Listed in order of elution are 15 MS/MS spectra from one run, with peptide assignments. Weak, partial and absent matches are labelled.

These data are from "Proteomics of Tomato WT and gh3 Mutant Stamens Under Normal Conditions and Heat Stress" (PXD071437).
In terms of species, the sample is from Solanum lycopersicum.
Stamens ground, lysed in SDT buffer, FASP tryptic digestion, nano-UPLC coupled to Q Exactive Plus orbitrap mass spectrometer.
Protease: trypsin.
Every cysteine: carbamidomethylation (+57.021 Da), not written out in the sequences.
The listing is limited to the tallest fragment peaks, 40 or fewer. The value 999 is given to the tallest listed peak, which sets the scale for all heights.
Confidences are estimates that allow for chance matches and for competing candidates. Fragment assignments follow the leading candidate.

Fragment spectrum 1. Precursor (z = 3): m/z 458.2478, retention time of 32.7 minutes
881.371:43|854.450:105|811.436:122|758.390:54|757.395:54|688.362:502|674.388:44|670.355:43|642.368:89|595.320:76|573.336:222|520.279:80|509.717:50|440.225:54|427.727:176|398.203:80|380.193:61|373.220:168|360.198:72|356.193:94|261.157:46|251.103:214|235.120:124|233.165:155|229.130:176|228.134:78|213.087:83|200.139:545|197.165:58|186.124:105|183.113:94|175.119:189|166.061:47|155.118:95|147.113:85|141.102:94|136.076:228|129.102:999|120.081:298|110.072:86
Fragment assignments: none made
Call: no reliable match

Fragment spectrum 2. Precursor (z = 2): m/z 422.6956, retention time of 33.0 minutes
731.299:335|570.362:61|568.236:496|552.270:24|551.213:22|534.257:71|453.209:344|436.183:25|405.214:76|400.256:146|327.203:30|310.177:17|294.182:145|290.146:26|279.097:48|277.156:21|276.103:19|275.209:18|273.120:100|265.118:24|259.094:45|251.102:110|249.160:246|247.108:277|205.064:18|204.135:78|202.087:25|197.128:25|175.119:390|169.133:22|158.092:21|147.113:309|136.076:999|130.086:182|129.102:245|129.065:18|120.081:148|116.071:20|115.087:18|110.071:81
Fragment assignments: none made
Call: not identified

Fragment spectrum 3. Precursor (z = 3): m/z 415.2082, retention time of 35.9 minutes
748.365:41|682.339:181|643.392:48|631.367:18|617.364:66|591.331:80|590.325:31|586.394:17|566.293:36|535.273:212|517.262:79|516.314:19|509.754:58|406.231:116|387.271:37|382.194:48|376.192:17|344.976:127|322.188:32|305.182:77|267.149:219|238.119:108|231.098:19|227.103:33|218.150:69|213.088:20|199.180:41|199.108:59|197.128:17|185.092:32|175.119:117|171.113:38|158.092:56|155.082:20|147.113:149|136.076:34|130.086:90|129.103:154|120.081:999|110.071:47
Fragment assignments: none made
Call: unknown

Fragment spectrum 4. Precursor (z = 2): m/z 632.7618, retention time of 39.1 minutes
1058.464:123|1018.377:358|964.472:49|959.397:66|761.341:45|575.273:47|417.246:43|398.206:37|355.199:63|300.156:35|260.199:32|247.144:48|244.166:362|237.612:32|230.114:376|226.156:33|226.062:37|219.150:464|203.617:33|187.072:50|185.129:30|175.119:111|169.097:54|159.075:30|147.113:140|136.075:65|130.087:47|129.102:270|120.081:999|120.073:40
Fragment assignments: none made
Call: unknown

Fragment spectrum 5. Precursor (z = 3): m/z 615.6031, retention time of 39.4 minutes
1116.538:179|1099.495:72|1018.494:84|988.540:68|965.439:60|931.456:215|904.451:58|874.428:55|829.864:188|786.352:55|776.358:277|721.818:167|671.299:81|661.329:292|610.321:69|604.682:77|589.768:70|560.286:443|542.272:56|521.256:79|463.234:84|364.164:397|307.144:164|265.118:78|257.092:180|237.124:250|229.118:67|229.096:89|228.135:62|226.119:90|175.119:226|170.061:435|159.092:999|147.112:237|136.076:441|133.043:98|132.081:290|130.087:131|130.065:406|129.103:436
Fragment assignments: none made
Call: unknown

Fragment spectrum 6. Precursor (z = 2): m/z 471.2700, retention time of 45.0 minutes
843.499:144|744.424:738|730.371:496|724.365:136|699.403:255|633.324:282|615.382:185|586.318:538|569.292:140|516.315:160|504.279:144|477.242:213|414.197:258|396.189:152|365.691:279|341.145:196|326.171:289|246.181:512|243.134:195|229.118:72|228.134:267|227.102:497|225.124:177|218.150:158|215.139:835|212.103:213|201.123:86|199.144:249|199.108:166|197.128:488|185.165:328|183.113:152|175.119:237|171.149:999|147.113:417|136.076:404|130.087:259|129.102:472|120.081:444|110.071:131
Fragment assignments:
ion	m/z
y1-H2O	129.102
y1-NH3	130.087
y1	147.113
a2	215.139
b2-H2O	225.124
b2	243.134
y2	246.181
int. PEV	326.171
int. NPE	341.145
y5-NH3	569.292
y5	586.318
y6	699.403
Call: ELINPEVK
How sure: 0.85
Other candidates: anything else (0.15)
Theoretical neutral mass: 940.5229 Da; Explained intensity: 35%

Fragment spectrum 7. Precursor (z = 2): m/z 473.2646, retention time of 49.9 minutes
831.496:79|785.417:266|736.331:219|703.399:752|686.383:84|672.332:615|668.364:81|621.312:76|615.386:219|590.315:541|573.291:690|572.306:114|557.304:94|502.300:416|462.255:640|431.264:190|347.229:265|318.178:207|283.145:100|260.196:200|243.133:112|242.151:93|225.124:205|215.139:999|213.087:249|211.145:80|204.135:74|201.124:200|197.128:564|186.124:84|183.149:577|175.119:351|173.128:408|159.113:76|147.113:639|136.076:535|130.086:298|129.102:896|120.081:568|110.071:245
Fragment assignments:
ion	m/z
y1-H2O	129.102
y1-NH3	130.086
y1	147.113
int. SL-CO	173.128
int. SL	201.124
a2	215.139
b2-H2O	225.124
int. LQ	242.151
b2	243.133
y2	260.196
y3	347.229
y4	462.255
y5-H2O	572.306
y5-NH3	573.291
y5	590.315
y6	703.399
Call: ELLQDSLK
How sure: 0.99
Theoretical neutral mass: 944.5179 Da; Explained intensity: 54%

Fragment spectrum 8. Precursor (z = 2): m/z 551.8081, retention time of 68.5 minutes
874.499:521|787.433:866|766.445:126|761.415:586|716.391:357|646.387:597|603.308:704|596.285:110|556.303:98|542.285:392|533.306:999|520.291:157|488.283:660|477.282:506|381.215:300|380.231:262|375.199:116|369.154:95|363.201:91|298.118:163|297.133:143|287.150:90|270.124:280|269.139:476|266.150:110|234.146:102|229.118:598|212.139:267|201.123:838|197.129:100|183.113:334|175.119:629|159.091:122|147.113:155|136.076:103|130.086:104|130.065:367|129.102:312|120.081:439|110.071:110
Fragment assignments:
ion	m/z
y1	175.119
a2	201.123
b2	229.118
y7++	381.215
y5	533.306
y6	646.387
y7	761.415
y8	874.499
Call: EVLDIGSLTR
How sure: 0.90
Theoretical neutral mass: 1101.6030 Da; Explained intensity: 38%

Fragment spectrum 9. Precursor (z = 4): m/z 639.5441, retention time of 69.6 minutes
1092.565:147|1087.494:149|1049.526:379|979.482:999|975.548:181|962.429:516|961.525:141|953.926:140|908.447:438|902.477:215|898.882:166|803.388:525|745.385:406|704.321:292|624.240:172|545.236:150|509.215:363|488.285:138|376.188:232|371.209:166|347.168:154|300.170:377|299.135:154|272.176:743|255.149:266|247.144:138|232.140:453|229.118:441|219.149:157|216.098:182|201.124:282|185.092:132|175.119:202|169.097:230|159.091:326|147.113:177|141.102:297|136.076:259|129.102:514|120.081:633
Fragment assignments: none made
Call: no peptide assigned

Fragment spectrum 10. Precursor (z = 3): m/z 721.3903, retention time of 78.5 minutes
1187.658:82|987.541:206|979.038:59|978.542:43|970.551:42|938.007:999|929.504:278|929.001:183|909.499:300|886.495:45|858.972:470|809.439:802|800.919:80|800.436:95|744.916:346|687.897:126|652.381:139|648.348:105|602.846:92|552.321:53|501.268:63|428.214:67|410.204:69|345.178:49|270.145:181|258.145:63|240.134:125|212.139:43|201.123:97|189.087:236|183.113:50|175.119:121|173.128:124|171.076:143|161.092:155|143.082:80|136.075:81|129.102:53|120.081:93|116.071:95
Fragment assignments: none made
Call: no confident match

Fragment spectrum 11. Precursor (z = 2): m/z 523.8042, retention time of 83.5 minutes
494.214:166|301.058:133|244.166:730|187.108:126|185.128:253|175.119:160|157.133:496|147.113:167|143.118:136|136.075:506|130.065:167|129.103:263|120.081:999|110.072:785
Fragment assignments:
ion	m/z
imm(F)	120.081
y1-H2O	129.103
y1	147.113
a2	157.133
b2	185.128
y2	244.166
Call: IAAWTFLPK
How sure: 0.60
Other candidates: anything else (0.40)

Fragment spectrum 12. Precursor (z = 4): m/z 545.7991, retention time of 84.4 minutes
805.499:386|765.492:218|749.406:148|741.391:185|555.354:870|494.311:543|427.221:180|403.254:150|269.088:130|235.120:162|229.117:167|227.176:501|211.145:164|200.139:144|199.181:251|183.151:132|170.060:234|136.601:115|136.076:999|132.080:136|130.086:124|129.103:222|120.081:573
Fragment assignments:
ion	m/z
y1-H2O	129.103
y1-NH3	130.086
imm(Y)	136.076
y7++	403.254
int. PLTD	427.221
y4	494.311
b6	741.391
y7	805.499
Call: WKPLTDVIDGYSPTLPHLK
How sure: 0.60
Other candidates: anything else (0.40)

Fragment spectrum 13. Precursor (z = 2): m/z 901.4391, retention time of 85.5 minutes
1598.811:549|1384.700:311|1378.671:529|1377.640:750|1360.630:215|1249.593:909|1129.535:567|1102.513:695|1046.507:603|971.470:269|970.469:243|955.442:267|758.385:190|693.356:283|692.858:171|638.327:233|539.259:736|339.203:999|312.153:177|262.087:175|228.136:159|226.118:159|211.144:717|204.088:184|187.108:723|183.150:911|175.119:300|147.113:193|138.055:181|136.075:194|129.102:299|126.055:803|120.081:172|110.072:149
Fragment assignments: none made
Call: unknown

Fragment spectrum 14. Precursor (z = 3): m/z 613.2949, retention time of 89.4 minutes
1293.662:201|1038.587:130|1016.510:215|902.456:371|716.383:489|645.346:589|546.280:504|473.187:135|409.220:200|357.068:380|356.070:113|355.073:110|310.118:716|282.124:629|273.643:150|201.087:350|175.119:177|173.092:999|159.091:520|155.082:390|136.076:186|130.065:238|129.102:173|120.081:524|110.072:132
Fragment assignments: none made
Call: no confident match

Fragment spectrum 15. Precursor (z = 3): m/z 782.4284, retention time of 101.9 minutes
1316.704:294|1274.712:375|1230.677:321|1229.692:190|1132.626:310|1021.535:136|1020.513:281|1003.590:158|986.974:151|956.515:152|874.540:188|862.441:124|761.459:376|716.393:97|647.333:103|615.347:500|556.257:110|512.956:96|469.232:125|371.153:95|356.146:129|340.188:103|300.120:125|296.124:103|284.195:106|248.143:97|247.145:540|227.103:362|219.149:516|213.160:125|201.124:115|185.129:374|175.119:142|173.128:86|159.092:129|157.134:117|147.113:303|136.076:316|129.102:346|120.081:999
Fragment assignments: none made
Call: unidentified
Some peaks fit a peptide that may have been co-isolated: VFSPEEISAMILVK (2+, m/z 781.93): y1 147.113, b2 247.145, y7 761.459, y8 874.540, y9 1003.590, y10 1132.626, y12 1316.704